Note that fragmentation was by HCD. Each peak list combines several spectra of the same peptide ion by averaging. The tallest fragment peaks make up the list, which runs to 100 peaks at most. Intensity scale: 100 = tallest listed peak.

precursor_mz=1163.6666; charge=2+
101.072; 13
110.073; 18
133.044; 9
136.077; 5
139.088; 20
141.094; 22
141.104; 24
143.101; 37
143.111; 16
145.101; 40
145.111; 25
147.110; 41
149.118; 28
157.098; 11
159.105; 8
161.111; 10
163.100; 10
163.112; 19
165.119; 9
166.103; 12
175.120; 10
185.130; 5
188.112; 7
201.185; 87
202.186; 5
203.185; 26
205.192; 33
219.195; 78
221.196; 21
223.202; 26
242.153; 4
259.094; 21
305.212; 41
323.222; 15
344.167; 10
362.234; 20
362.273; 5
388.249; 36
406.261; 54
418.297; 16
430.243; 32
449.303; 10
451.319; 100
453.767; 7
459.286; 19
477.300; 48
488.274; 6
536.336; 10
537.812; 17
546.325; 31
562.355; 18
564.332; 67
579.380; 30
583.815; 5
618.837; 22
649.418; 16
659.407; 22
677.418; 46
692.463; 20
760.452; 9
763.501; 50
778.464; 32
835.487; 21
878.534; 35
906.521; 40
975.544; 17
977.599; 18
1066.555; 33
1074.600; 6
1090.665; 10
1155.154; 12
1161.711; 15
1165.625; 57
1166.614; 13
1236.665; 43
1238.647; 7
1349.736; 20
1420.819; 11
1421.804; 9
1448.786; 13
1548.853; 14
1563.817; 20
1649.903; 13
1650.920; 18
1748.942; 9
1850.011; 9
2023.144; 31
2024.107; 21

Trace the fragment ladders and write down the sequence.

The neutral mass of the precursor (m/z 1163.6666, 2+) is 2325.319 Da.

For the y series, read from the C-terminus and start from water plus a proton (19.018):
y1 451.319: +432.301 = K(+304.21)
y2 579.380: +128.061 = Q
y3 692.463: +113.083 = L/I
y4 763.501: +71.038 = A
y5 878.534: +115.033 = D
y6 977.599: +99.065 = V
y8 1161.711: +184.112 = a gap that fits A + L/I (order open)
y10 1420.819: +259.108 = a gap that fits C + R, or M + Q (order open)
From the last y ion to the intact peptide (MH+): 905.51 = a stretch that the mass alone does not identify

Reading from the N-terminal end, the b series starts at a proton (1.007):
b1 406.261: +405.254 = T with the terminal +304.21
b2 477.300: +71.039 = A
b3 564.332: +87.032 = S
b4 677.418: +113.086 = L/I
b5 778.464: +101.046 = T
b6 835.487: +57.023 = G
b7 906.521: +71.034 = A
b? 1066.555: +160.034 = a gap that fits C + G (order open)
b? 1165.625: +99.070 = V
b? 1236.665: +71.040 = A
b? 1349.736: +113.071 = L/I

What the steps support is [+304.2054]-TASLTGA[gap 160.034]VALVDALQK[+304.2054]; they leave the rest open. I and L are not distinguished.

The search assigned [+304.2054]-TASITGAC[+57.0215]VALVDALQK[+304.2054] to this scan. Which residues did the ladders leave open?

C[+57.0215] accounts for the 160.034 gap (calc. 160.031).
Calculated mass 2325.319 Da; observed 2325.319 Da.

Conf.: almost certain, 99%
Matched peaks: 451.319 y1, 564.332 b3, 1165.625 b9, 406.261 b1, 763.501 y4, 477.300 b2, 677.418 b4, 1236.665 b10, 305.212 cleaved tag, 906.521 b7, 878.534 y5, 1066.555 b8, 778.464 b5, 546.325 b3-H2O, 579.380 y2, 659.407 b4-H2O, 835.487 b6, 692.463 y3, 1349.736 b11, 459.286 b2-H2O, 977.599 y6, 562.355 y2-NH3, 1650.920 y13 isotope, 649.418 a4, 1161.711 y8, 1166.614 b9 isotope, 101.072 Imm-Q, 1649.903 y13, 1155.154 prec-NH3++, 1420.819 y10, 536.336 a3, 449.303 a2, 133.044 Imm-C(cam), 760.452 b5-H2O, 1421.804 y10 isotope, 185.130 int(AL), 242.153 int(LQ)